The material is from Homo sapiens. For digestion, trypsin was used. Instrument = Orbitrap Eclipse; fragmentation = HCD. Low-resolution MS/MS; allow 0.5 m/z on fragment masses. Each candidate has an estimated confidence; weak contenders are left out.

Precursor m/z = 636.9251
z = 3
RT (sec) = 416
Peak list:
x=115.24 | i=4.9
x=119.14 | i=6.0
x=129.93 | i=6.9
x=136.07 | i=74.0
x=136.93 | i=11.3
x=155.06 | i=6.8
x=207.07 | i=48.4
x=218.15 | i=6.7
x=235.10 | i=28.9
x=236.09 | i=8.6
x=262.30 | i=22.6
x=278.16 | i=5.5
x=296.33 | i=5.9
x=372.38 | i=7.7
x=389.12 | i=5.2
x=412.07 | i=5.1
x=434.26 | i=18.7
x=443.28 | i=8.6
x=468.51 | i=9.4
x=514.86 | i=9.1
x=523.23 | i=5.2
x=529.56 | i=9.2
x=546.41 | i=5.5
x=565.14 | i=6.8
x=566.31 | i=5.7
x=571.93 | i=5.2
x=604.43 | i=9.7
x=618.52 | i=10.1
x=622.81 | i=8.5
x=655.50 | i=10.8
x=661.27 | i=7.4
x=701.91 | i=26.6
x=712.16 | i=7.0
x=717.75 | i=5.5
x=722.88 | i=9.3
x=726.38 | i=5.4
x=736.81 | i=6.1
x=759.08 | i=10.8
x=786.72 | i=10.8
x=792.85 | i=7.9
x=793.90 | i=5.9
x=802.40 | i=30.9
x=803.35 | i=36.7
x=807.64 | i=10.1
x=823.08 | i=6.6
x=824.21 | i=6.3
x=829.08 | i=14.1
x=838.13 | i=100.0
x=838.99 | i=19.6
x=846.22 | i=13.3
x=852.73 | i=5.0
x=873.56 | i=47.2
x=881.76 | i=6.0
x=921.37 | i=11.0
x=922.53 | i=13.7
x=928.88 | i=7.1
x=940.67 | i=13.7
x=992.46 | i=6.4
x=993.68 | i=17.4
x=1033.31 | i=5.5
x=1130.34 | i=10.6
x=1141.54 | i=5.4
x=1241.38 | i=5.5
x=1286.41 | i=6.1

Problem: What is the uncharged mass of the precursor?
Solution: The calculation (m/z − 1.00728) × 3 returns 1907.753 Da.

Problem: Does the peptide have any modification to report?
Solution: The answer is no.

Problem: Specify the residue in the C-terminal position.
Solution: Arginine, R.

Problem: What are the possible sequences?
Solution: {"YAASNTGDHADEQDGDSR": "99%"}

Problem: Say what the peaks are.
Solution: 838.13 is y(16)^2+, 136.07 is Y immonium, 207.07 is a(2), 873.56 is y(17)^2+, 802.40 is y(15)^2+, 235.10 is b(2), 701.91 is y(13)^2+, 262.30 is y(2), 434.26 is y(4), 829.08 is y(16)-18^2+, 921.37 is y(8), 759.08 is y(14)^2+, 468.51 is y(13)^3+, 622.81 is y(11)^2+, 565.14 is y(10)^2+, 992.46 is y(9), 278.16 is a(3)

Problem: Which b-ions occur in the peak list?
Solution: b2.